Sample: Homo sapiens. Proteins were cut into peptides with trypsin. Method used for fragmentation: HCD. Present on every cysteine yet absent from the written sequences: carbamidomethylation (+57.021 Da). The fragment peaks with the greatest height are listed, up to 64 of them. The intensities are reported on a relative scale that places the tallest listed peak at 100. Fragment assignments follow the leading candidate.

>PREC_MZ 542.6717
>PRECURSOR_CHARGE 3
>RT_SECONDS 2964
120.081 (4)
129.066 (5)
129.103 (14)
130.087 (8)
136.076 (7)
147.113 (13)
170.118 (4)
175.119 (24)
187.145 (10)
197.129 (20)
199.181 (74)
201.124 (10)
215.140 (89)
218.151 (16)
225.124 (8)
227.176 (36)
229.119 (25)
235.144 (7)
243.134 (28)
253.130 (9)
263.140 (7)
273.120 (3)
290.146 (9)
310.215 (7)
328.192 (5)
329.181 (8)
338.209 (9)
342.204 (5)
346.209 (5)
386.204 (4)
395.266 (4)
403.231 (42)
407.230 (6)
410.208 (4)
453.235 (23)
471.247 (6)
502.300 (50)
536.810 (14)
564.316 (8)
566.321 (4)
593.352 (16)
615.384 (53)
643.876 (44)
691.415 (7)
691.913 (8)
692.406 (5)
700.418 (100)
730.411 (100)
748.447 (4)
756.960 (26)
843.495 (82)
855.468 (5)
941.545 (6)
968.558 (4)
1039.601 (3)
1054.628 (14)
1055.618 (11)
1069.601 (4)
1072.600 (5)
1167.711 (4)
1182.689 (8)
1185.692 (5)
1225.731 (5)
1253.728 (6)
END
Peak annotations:
y13^2: 700.418
a2: 199.181
y12^2: 643.876
b2: 227.176
y14^2: 756.960
y11^2: 593.352
y2: 218.151
y1-18: 129.103
y10^2: 536.810
y1: 147.113
y2-17: 201.124
y1-17: 130.087
y13-18^2 M+1: 691.913
y3-17: 329.181
y13-18^2: 691.415
y11: 1185.692
y3: 346.209
y14-17^2: 748.447
Top candidate: ILLTLGIRLSAEQAK
Estimated confidence: 99%
PTMs: none; Mass error: +3.5 ppm; Cleavages seen: 8 of 14; Protein's organism: Homo sapiens; Observed mass: 1624.993 Da